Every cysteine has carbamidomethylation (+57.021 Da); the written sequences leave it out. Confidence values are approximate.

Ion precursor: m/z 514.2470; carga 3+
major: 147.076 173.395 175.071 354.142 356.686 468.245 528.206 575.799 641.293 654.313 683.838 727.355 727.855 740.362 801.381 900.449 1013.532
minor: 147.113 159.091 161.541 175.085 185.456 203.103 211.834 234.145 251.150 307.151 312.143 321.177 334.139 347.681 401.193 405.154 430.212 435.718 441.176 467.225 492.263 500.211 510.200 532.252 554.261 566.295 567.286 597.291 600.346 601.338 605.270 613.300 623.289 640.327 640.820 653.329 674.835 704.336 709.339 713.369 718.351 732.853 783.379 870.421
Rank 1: SSSEHLVFGEFSSK
Conf.: firm
Other contenders: none
Chemical formula: C68H101N17O24; Calculated mass: 1539.7205 Da; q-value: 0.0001; Protein: Phosphoserine aminotransferase (serC, A0A0D8FYL1); Protein positions: 96-109; Species: Ferrimicrobium acidiphilum; Residues the ladder does not order: none
Peaks accounted for:
y1: 147.11
y2: 234.15
y3: 321.18
y4: 468.25
y5: 597.29
y6: 654.31
y7: 801.38
y7^2: 401.19
y8: 900.45
y9: 1013.53
y10^2: 575.80
y11^2: 640.33
y12^2: 683.84
y13^2: 727.36
b2: 175.07
b5: 528.21
b6: 641.29
b7: 740.36
y7-H2O: 783.38
y10-NH3^2: 567.29
y12-H2O^2: 674.84
y13-H2O^2: 718.35
b5-H2O: 510.20
b6-H2O: 623.29
b6-H2O^2: 312.14
a2: 147.08
a5: 500.21
a6: 613.30
int. HL: 251.15
int. FGE: 334.14
int. SEH: 354.14
int. SSEH: 441.18
int. SEHL: 467.23
y13^2 M+1: 727.86

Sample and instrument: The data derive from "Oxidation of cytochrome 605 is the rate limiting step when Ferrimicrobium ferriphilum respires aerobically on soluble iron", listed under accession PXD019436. In terms of species, the sample is from Ferrimicrobium acidiphilum DSM 19497. Sample details: run type: fraction series; strain: DSM 19497; material: cells; fraction: basic reverse phase fraction 09. The peptides come from proteins digested with trypsin. Note that the data were acquired on Orbitrap Fusion with HCD fragmentation.